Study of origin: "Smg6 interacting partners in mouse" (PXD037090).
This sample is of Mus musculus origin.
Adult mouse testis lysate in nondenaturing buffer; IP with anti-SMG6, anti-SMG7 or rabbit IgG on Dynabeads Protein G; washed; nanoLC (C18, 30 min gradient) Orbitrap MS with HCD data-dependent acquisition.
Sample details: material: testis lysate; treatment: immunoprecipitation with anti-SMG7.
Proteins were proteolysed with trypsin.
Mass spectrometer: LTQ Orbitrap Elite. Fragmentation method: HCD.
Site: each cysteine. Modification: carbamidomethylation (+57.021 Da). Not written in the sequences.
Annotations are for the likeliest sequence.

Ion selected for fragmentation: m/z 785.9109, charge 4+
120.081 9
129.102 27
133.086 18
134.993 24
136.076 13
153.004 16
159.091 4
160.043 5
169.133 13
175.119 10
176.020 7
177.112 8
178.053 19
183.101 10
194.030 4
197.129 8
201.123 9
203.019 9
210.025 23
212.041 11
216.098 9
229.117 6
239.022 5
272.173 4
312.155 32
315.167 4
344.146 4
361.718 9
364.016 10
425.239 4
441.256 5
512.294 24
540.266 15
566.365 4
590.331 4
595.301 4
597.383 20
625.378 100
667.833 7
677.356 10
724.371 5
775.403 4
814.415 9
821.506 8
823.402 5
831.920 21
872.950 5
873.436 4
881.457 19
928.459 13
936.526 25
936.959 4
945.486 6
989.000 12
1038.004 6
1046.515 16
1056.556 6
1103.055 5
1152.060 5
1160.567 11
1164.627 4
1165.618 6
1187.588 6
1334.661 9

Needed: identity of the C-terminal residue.
Arginine, symbol R.

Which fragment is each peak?
120.081 (Imm-F) | 169.133 (internal PV-CO) | 175.119 (y1) | 197.129 (internal PV) | 201.123 (internal TV) | 216.098 (internal SQ) | 229.117 (internal DL) | 312.155 (internal PVD) | 315.167 (internal SQV) | 344.146 (internal DLD) | 361.718 (b7++) | 425.239 (internal IPVD) | 441.256 (b4) | 512.294 (b5) | 540.266 (internal PVDLD) | 597.383 (a6) | 625.378 (b6) | 667.833 (y11++) | 677.356 (y6) | 724.371 (y12++) | 814.415 (y7) | 821.506 (b8) | 823.402 (y14-NH3++) | 831.920 (y14++) | 872.950 (y15-NH3++) | 881.457 (y15++) | 928.459 (y8) | 936.526 (b9) | 945.486 (y16++) | 989.000 (y17++) | 1038.004 (y18-NH3++) | 1046.515 (y18++) | 1056.556 (y9) | 1103.055 (y19++) | 1152.060 (y20-NH3++) | 1160.567 (y20++) | 1164.627 (b11) | 1187.588 (y10) | 1334.661 (y11)

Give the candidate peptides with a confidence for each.
NRGIAIPVDLDSQVNTLFMKNHSSTVQR (secure)

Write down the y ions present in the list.
y1, y6, y7, y8, y9, y10, y11, y12, y14, y15, y16, y17, y18, y19 and y20.